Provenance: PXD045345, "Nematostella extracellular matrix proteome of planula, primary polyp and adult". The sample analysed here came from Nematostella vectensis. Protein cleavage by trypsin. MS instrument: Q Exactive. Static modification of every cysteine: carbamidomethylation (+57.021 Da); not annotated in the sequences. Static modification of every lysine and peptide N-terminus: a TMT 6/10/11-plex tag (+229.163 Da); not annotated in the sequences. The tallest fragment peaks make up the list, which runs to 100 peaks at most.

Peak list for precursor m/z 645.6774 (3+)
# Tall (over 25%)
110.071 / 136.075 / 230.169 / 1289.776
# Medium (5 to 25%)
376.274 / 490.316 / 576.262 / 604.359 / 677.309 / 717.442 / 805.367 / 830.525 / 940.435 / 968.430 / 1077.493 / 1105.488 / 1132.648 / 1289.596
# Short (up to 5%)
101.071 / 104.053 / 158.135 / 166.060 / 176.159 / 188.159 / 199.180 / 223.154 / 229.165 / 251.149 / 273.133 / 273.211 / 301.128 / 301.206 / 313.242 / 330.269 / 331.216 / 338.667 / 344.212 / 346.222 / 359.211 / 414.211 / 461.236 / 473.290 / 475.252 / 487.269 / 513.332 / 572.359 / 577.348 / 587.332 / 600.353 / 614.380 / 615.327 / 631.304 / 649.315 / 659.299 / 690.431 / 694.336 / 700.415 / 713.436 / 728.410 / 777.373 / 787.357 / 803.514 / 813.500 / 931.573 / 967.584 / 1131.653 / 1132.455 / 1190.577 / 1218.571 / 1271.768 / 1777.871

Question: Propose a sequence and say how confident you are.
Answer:
  ACDTQYHLINNK (99%)

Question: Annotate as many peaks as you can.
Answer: immonium Q = 101.071, immonium H = 110.071, immonium Y = 136.075, internal-HL-CO = 223.154, intact tag = 230.169, internal-HL = 251.149, internal-YH-CO = 273.133, a1 = 273.211, internal-YH = 301.128, b1 = 301.206, y1 = 376.274, internal-YHL = 414.211, b2 = 461.236, y2-NH3 = 473.290, y2 = 490.316, b3 = 576.262, y3-NH3 = 587.332, y3 = 604.359, a4 = 649.315, b4-H2O = 659.299, b4 = 677.309, y4-NH3 = 700.415, y4 = 717.442, a5 = 777.373, b5-H2O = 787.357, b5 = 805.367, y5-NH3 = 813.500, y5 = 830.525, a6 = 940.435, y6 = 967.584, b6 = 968.430, a7 = 1077.493, b7 = 1105.488, a8 = 1190.577, b8 = 1218.571